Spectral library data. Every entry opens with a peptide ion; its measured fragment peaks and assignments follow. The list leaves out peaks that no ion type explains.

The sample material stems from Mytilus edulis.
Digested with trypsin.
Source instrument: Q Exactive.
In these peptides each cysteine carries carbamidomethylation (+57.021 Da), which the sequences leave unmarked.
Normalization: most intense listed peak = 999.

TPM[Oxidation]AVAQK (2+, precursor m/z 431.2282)
70.066 (999) [imm P]  72.081 (192) [imm V]  74.061 (332) [a1]  84.045 (318) [imm Q-NH3]  84.081 (733) [imm K-NH3]  101.071 (110) [imm Q]  101.107 (24) [imm K]  129.102 (878) [y1-H2O]  130.086 (304) [y1-NH3]  147.113 (369) [y1]
171.112 (262) [a2]  181.097 (130) [b2-H2O]  199.107 (119) [b2]  200.103 (30) [internal AQ]  219.079 (31) [internal M[Oxidation]A]  245.095 (132) [internal PM[Oxidation]]  257.161 (59) [y2-H2O]  258.144 (137) [y2-NH3]  275.170 (89) [y2]  282.145 (33) [b3-CH4SO]
316.132 (102) [internal PM[Oxidation]A]  318.147 (78) [a3]  346.208 (201) [y3]  348.705 (379) [y7-CH4SO++]  372.192 (79) [y7-NH3++]  380.704 (763) [y7++]  399.226 (69) [p-CH4SO++]  415.201 (115) [internal PM[Oxidation]AV]  417.179 (90) [b4]  445.276 (158) [y4]
486.236 (84) [internal PM[Oxidation]AVA]  516.314 (301) [y5]  523.289 (25) [b6-CH4SO]  587.288 (27) [b6]  599.350 (272) [y6-CH4SO]  663.349 (230) [y6]  696.398 (88) [y7-CH4SO]
Chance of being right: 0.99